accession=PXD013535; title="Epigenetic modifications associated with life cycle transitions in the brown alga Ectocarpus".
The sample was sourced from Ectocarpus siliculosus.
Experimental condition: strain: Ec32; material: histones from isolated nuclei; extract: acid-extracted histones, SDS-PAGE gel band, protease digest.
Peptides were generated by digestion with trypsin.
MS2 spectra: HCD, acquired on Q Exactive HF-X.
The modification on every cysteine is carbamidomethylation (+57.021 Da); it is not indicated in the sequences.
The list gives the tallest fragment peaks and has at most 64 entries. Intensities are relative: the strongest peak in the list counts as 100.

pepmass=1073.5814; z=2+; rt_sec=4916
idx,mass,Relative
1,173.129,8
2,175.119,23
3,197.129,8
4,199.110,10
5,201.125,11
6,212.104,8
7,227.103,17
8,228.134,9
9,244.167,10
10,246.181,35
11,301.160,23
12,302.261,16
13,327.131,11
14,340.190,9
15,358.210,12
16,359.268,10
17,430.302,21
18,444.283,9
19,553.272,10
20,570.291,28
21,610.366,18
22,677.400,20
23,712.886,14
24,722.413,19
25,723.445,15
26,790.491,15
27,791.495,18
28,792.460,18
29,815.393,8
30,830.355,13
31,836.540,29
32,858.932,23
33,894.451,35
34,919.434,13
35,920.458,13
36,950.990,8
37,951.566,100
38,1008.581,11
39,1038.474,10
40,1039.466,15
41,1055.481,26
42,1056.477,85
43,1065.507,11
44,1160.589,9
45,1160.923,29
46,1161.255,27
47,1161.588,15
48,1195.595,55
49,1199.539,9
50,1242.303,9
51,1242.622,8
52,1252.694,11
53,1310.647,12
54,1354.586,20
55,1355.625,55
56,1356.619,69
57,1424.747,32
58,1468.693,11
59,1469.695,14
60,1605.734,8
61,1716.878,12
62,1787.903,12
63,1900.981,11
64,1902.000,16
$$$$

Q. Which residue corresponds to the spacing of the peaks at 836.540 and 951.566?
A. Observed 115.026, residue mass 115.027, matched to aspartate (D).

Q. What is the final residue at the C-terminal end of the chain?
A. Residue: lysine (K).

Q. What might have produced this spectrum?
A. SGRPVILIDGPFGDYEALVK
Estimated confidence: very high
Not ruled out: -

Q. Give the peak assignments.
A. 246.18 = y2; 301.16 = b3; 359.27 = y3; 430.30 = y4; 610.37 = b6; 712.89 = b14++; 722.41 = y6; 723.45 = b7; 836.54 = b8; 858.93 = b16++; 894.45 = y8; 950.99 = b18++; 951.57 = b9; 1008.58 = b10; 1195.60 = y11; 1252.69 = b12; 1310.65 = y12; 1424.75 = b14; 1716.88 = b16; 1787.90 = b17; 1900.98 = b18; 1902.00 = b18 13C

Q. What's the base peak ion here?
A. The ion b9 gives the peak at m/z 951.566; it corresponds to the first 9 residues (SGRPVILID), charge 1+.